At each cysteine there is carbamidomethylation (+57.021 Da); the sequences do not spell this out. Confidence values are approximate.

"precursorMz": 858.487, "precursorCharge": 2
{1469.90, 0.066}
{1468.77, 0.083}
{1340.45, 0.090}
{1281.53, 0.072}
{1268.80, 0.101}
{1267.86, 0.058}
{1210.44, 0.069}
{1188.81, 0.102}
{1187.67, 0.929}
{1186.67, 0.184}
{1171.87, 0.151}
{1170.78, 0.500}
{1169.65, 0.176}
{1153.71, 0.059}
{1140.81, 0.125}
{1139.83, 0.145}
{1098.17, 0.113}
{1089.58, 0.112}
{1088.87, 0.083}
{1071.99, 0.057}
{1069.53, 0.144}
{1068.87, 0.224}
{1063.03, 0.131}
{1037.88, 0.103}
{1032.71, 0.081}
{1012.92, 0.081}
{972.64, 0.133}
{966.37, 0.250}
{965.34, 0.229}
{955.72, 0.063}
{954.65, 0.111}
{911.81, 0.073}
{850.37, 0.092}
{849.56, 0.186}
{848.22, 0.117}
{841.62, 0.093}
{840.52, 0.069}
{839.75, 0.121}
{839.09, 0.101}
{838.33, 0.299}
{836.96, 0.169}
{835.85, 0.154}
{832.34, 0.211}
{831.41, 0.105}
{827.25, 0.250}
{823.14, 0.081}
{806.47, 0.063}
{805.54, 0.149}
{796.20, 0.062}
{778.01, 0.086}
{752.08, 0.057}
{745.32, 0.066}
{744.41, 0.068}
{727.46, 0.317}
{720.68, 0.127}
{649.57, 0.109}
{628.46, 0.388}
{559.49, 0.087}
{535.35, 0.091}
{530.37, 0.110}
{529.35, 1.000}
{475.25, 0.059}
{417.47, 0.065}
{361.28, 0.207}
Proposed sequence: LYTAGAANVQVVPAITK (confidence 99%)
Elemental formula: C78H130N20O23 | Monoisotopic mass: 1714.9618 Da | Bonds covered: 9 of 16 | Order not shown by the fragments: L1-Y2, T3-A4, G5-A6, A7-N8, V9-Q10, P13-A14, T16-K17
Ion assignments:
361.28 → y3
529.35 → y5
628.46 → y6
727.46 → y7
954.65 → y9
1139.83 → y11
1267.86 → y13
720.68 → y15²⁺
1187.67 → b12
1468.77 → b15
744.41 → b8-H2O
1169.65 → b12-H2O
849.56 → p-H2O²⁺
530.37 → y5 isotope
955.72 → y9 isotope
1140.81 → y11 isotope
1188.81 → b12 isotope
1469.90 → b15 isotope

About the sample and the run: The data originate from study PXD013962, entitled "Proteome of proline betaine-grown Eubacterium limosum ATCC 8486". The sample originates from Eubacterium limosum. The protein sample was treated with trypsin for digestion. Recorded on Orbitrap Fusion. Low-resolution MS/MS; allow 0.5 m/z on fragment masses.